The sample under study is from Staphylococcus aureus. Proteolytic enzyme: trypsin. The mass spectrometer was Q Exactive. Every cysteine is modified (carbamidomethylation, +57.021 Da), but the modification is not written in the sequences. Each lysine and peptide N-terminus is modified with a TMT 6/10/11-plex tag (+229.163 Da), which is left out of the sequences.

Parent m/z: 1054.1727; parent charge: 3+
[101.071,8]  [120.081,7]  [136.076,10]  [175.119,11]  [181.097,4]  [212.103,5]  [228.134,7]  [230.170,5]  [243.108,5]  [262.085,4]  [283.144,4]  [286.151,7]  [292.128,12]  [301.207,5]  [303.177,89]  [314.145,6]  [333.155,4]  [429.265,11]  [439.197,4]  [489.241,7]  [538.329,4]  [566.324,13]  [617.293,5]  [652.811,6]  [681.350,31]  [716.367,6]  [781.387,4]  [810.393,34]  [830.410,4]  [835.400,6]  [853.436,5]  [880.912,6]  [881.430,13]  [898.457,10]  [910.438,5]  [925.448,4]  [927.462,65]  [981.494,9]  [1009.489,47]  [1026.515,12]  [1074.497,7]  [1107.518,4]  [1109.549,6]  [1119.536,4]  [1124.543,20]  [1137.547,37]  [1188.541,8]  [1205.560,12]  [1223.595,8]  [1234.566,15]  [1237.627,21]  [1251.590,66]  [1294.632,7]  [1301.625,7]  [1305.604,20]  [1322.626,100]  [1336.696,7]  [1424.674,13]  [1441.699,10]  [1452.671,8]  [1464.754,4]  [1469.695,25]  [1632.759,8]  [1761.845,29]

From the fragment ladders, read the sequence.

A precursor at m/z 1054.1727 with charge 3+ means a neutral mass of 3159.496 Da.

y series, read from the C-terminus, starting from water plus a proton (19.018):
y1 175.119: +156.101 = R
y2 303.177: +128.058 = Q
y? 489.241: +186.064 = maybe W, or A + D, or E + G; order not shown
y? 716.367: +227.126 = maybe A + R, or L/I + N, or Q + V; order not shown
y? 830.410: +114.043 = N
y? 927.462: +97.052 = P
y? 1074.497: +147.035 = M(+15.99)
y? 1188.541: +114.044 = N
y? 1301.625: +113.084 = L/I
Delta mass, final y ion to intact peptide (MH+): 1858.88 = an open gap

Here is the b series, read from the N-terminus and starting from a proton (1.007):
b1 301.207: +300.200 = A with the terminal +229.16
b2 429.265: +128.058 = Q
b3 566.324: +137.059 = H
b4 681.350: +115.026 = D
b5 810.393: +129.043 = E
b6 881.430: +71.037 = A
b7 1009.489: +128.059 = Q
b8 1137.547: +128.058 = Q
b9 1251.590: +114.043 = N
b10 1322.626: +71.036 = A
b11 1469.695: +147.069 = F
b12 1632.759: +163.064 = Y

b 1632.759 plus y 1301.625 differs from the neutral mass plus two protons by 227.13 = maybe A + R, or L/I + N, or Q + V; order not shown

Reading, N- to C-terminus: AQHDEAQQNAFY[227.13 Da]LNM[Oxidation]PN[227.126 Da][186.064 Da]QR (unresolved stretches are given as masses). Any L could be I.

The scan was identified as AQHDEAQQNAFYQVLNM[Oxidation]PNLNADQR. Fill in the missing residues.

QV weighs 227.127, for the gap of 227.13.
LN weighs 227.127, for the gap of 227.126.
AD weighs 186.064, for the gap of 186.064.
The peptide's calculated mass is 3159.499 Da.

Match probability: 99%
Fragment annotation:
ion	m/z
b10	1322.626
y2	303.177
b9	1251.590
y8	927.462
b7	1009.489
b8	1137.547
b5	810.393
b4	681.350
b11	1469.695
y11-CH4SO	1237.627
b10-NH3	1305.604
y10-CH4SO	1124.543
b9-NH3	1234.566
b3	566.324
b6	881.430
internal-YQ	292.128
b2	429.265
y1	175.119
a11	1441.699
imm(Y)	136.076
a7	981.494
imm(Q)	101.071
b12	1632.759
y10	1188.541
a9	1223.595
b11-NH3	1452.671
y12-CH4SO	1336.696
y11	1301.625
y2-NH3	286.151
imm(F)	120.081
y4	489.241
internal-QV	228.134
y9	1074.497
a10	1294.632
y6	716.367
b13^2+	880.912
internal-QNA	314.145
a8	1109.549
b10-H2O^2+	652.811
y8-NH3	910.438
b1	301.207
cleaved tag	230.170
a6	853.436
b9-H2O^2+	617.293
internal-QN	243.108
internal-PN	212.103
y13-CH4SO	1464.754
internal-NAF	333.155
internal-FYQ	439.197
b8-H2O	1119.536
a3	538.329
y7	830.410
internal-NM[Oxidation]	262.085